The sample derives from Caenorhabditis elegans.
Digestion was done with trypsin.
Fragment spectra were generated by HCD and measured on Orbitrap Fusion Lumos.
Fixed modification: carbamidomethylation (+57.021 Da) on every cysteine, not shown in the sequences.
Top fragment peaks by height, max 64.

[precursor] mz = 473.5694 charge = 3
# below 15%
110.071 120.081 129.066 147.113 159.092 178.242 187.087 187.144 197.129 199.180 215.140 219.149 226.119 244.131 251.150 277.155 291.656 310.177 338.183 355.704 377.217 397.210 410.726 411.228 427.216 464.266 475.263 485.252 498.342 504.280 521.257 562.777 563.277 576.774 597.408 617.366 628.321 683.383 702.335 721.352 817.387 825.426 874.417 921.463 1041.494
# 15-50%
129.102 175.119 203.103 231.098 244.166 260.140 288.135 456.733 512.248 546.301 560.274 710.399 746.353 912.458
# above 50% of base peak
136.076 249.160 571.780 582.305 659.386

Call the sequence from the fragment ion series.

The precursor, m/z 473.5694 with charge state 3+, has neutral mass 1417.686 Da.

With water plus a proton (19.018) as the starting point, the y ladder from the C-terminus reads:
y1 175.119: +156.101 = R
y2 338.183: +163.064 = Y
y3 485.252: +147.069 = F
y4 582.305: +97.053 = P
y5 710.399: +128.094 = K
y6 825.426: +115.027 = D
y7 912.458: +87.032 = S
y8 1041.494: +129.036 = E
MH+ exceeds the last y ion by 377.20, corresponding to a gap, not read here

Result: <377.20>ESDKPFYR, incomplete where a mass is shown.

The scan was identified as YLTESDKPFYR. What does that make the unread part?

- YLT: calculated 377.195, observed 377.20
Peptide mass: 1417.688 Da (calculated).

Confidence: 0.99
Fragment ions: 120.08 is imm. F, 136.08 is imm. Y, 175.12 is y1, 187.14 is internal-LT-CO, 197.13 is internal-LT-H2O, 203.10 is internal-TE-CO, 215.14 is internal-LT, 231.10 is internal-TE, 244.13 is internal-DK, 249.16 is a2, 277.16 is b2, 291.66 is y4++, 338.18 is y2, 355.70 is y5++, 456.73 is y7++, 485.25 is y3, 512.25 is y8-H2O++, 521.26 is y8++, 562.78 is y9-H2O++, 571.78 is y9++, 582.31 is y4, 628.32 is y10++, 710.40 is y5, 825.43 is y6, 912.46 is y7, 1041.49 is y8